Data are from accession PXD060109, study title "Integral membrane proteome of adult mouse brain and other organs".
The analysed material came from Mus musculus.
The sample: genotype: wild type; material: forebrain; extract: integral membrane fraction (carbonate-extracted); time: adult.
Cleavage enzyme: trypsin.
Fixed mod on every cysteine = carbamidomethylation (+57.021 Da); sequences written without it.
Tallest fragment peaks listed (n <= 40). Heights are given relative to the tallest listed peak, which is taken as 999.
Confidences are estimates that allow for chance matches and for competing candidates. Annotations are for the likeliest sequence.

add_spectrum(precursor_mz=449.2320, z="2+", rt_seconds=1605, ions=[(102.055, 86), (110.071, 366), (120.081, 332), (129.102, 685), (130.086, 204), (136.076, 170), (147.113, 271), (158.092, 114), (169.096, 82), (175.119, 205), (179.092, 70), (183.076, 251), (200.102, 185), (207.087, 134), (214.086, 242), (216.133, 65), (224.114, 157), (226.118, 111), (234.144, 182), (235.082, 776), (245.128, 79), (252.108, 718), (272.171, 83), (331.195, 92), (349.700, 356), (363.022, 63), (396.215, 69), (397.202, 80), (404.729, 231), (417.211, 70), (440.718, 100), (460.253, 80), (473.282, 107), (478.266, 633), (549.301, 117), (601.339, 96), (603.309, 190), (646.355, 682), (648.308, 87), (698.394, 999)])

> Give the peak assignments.
147.113 is y1 +K, 234.144 is y2 +S, 478.266 is y4 +PF, 549.301 is y5 +A, 646.355 is y6 +P, 252.108 is b2 +NH, 129.102 is y1-H2O, 130.086 is y1-NH3, 216.133 is y2-H2O, 460.253 is y4-H2O, 235.082 is b2-NH3, 224.114 is a2, 440.718 is p-NH3++, 169.096 is internal PA, 245.128 is internal PF, 110.071 is imm(H), 120.081 is imm(F)

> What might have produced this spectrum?
NHPAPFSK
Estimated confidence: 0.99

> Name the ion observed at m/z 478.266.
It is y4 at m/z 478.266: the last 4 residues (PFSK), charge 1+.

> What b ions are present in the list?
b2.

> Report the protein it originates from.
Heat shock 70 kDa protein 4L (Hspa4l, P48722), residues 423 to 430.

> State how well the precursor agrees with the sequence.
Referenced to the computed m/z of 449.2325, the error is -1.1 ppm.